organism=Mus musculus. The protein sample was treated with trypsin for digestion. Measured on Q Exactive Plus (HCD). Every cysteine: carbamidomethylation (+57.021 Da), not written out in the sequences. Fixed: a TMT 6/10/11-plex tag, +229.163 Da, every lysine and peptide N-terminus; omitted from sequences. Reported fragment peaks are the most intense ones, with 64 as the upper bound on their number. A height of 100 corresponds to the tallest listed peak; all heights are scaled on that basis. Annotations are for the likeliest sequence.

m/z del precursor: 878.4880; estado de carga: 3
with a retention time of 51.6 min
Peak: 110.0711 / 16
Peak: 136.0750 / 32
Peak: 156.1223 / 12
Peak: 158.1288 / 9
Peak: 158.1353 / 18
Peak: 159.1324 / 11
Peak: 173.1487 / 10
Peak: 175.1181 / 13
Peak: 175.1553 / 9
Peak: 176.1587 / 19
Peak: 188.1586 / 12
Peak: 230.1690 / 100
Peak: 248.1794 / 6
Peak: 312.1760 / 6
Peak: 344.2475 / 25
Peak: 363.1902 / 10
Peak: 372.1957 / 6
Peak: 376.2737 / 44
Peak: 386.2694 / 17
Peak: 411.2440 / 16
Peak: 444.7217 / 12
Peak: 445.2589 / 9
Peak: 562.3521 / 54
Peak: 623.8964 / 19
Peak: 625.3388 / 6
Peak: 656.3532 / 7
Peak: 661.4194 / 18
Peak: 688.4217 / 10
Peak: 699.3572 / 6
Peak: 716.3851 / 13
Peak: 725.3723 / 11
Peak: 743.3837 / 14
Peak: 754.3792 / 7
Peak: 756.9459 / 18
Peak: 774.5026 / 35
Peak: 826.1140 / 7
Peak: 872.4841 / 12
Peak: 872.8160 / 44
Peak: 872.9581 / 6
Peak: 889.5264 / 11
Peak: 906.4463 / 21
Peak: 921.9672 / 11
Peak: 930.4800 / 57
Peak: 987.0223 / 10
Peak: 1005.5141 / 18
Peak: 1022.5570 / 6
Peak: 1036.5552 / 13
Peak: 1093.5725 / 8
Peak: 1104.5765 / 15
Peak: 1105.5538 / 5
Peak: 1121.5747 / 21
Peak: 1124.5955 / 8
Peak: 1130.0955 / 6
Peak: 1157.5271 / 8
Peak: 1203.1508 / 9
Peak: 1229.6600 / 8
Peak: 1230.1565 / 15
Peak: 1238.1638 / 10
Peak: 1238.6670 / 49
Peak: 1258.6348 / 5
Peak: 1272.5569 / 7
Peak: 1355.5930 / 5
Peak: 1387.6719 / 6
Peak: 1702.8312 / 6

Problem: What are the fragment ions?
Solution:
376.2737: y1 +K
562.3521: y2 +W
661.4194: y3 +V
774.5026: y4 +L
889.5264: y5 +D
623.8964: y6(2+) +K
688.4217: y7(2+) +E
756.9459: y8(2+) +H
1124.5955: y15(2+)
386.2694: b1 +R
716.3851: b5
1121.5747: b8 +LYE
1258.6348: b9 +H
1387.6719: b10 +E
930.4800: b12(2+) +KD
987.0223: b13(2+) +L
1036.5552: b14(2+) +V
699.3572: b5-NH3
921.9672: b12-NH3(2+)
1093.5725: a8
872.4841: parent-H2O(3+)
872.8160: parent-NH3(3+)
110.0711: imm. H
136.0750: imm. Y
230.1690: whole tag

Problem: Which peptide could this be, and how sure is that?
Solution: RGSGELYEHEKDLVWK
Confidence in the match: 99%
Alternative assignments: -

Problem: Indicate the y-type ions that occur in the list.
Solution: y1, y2, y3, y4, y5, y6, y7, y8 and y15.

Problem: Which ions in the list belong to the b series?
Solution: b1, b5, b8, b9, b10, b12, b13 and b14.

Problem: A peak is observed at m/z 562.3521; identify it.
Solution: m/z 562.3521 = y2; the last 2 residues (WK), charge 1+.